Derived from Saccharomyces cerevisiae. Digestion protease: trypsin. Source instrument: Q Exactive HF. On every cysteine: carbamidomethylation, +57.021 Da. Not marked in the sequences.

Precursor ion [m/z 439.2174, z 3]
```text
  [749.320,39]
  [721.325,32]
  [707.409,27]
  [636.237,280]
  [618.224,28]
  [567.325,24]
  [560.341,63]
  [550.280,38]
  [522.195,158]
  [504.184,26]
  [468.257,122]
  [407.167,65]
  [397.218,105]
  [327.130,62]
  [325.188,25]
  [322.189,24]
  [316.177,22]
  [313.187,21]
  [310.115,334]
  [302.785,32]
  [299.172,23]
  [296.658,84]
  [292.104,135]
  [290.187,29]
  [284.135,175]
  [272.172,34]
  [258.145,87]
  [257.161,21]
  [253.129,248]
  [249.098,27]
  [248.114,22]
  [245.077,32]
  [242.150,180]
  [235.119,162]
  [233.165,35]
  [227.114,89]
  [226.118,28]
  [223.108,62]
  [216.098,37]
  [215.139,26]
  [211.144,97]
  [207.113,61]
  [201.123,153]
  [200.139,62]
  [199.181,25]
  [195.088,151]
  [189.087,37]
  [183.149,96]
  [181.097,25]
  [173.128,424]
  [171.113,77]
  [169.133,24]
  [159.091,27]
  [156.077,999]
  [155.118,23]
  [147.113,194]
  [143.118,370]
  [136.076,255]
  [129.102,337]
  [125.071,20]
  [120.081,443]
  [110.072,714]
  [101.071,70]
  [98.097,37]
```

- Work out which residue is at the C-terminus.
  That is histidine (H).

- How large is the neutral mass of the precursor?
  Mass (neutral) 1314.630 Da, computed as (m/z − 1.00728) × 3.

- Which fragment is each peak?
  156.077: y1 | 110.072: immonium H | 143.118: internal VA-CO | 310.115: b3 | 636.237: b6 | 242.150: internal ALG | 284.135: y3 | 522.195: b5 | 195.088: b2 | 292.104: b3-H2O | 468.257: y5 | 397.218: y4 | 227.114: y2 | 171.113: internal VA | 407.167: b4 | 327.130: internal PDN | 749.320: b7 | 721.325: a7 | 618.224: b6-H2O | 504.184: b5-H2O | 567.325: y6 | 313.187: internal ALGA

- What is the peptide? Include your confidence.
  HGDPDNIVALGAH
Confidence in the match: 0.99
Alternative assignments: nothing close

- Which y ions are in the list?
  y1, y2, y3, y4, y5 and y6.